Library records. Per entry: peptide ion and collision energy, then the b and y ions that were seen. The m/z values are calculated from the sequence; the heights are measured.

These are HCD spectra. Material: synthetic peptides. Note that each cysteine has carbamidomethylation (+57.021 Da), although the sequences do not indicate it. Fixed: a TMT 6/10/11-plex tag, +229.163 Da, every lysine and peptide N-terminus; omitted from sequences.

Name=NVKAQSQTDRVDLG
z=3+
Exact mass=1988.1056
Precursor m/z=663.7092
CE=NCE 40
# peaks
- 189.123	12 <y2>
- 344.213	76 <b1>
- 400.773	58 <b3++>
- 436.292	38 <b4++>
- 443.282	40 <b2>
- 500.321	70 <b5++>
- 543.837	38 <b6++>
- 559.320	100 <y5>
- 607.867	36 <b7++>
- 658.390	42 <b8++>
- 674.347	6 <y6>
- 715.904	72 <b9++>
- 773.923	20 <y12++>
- 775.394	20 <y7>
- 823.457	52 <y13++>
- 903.453	8 <y8>
- 990.485	30 <y9>
- 1118.544	8 <y10>
- 1189.581	32 <y11>
END

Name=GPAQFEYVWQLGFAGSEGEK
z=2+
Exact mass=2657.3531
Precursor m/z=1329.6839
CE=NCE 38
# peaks
- 287.192	29 <b1>
- 376.276	77 <y1>
- 384.244	6 <b2>
- 455.282	32 <b3>
- 505.318	14 <y2>
- 562.340	67 <y3>
- 583.340	64 <b4>
- 691.382	18 <y4>
- 730.409	30 <b5>
- 778.414	24 <y5>
- 835.436	55 <y6>
- 859.451	100 <b6>
- 906.473	34 <y7>
- 1022.514	95 <b7>
- 1053.541	15 <y8>
- 1110.563	48 <y9>
- 1121.583	52 <b8>
- 1223.647	30 <y10>
- 1307.662	17 <b9>
- 1351.706	13 <y11>
- 1435.721	13 <b10>
- 1537.785	16 <y12>
END

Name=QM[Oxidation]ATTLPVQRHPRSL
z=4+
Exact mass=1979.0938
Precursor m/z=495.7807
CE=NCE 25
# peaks
- 358.229	8 <b1>
- 363.881	14 <y9+++>
- 401.575	2 <y10+++>
- 468.941	2 <y12+++>
- 496.791	2 <y8++>
- 505.264	11 <b2>
- 545.317	100 <y9++>
- 576.301	8 <b3>
- 601.859	15 <y10++>
- 652.383	52 <y11++>
- 677.349	4 <b4>
- 702.907	24 <y12++>
- 738.426	6 <y13++>
- 778.397	10 <b5>
- 891.481	1 <b6>
END

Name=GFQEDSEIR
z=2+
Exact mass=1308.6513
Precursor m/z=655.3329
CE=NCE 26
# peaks
- 175.119	28 <y1>
- 287.192	4 <b1>
- 288.203	100 <y2>
- 417.246	1 <y3>
- 434.260	6 <b2>
- 504.278	85 <y4>
- 562.319	6 <b3>
- 619.305	12 <y5>
- 691.361	14 <b4>
- 806.388	86 <b5>
- 876.406	5 <y7>
- 893.420	7 <b6>
- 1022.463	86 <b7>
- 1023.474	32 <y8>
- 1135.547	19 <b8>
END

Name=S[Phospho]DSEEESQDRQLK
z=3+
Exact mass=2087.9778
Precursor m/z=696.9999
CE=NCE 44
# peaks
- 376.276	100 <y1>
- 387.263	30 <y4++>
- 397.169	5 <b1>
- 444.777	6 <y5++>
- 489.360	28 <y2>
- 512.195	10 <b2>
- 552.322	14 <y7++>
- 616.843	5 <y8++>
- 617.418	23 <y3>
- 681.365	7 <y9++>
- 728.270	5 <b4>
- 789.402	9 <y11++>
END

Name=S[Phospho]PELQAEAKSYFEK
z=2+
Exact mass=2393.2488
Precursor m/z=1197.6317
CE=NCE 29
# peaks
- 376.276	27 <y1>
- 397.169	54 <b1>
- 505.318	9 <y2>
- 623.264	11 <b3>
- 652.387	6 <y3>
- 665.892	3 <y7++>
- 736.348	11 <b4>
- 815.450	7 <y4>
- 829.961	4 <y10++>
- 864.407	9 <b5>
- 886.503	6 <y11++>
- 902.482	11 <y5>
- 935.444	3 <b6>
- 999.551	100 <y13++>
- 1009.997	4 <b13++>
- 1064.486	8 <b7>
- 1259.740	9 <y6>
- 1330.777	16 <y7>
- 1459.820	4 <y8>
- 1530.857	9 <y9>
- 1658.915	6 <y10>
- 1772.000	4 <y11>
- 1998.095	10 <y13>
END

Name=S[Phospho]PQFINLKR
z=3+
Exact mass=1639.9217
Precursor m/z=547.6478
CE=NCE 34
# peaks
- 175.119	20 <y1>
- 266.692	1 <y2++>
- 323.234	3 <y3++>
- 380.256	6 <y4++>
- 397.169	38 <b1>
- 436.798	5 <y5++>
- 510.332	9 <y6++>
- 574.361	6 <y7++>
- 622.280	8 <b3>
- 622.887	100 <y8++>
- 733.912	4 <b8++>
- 759.504	2 <y4>
- 769.348	5 <b4>
- 1019.656	2 <y6>
END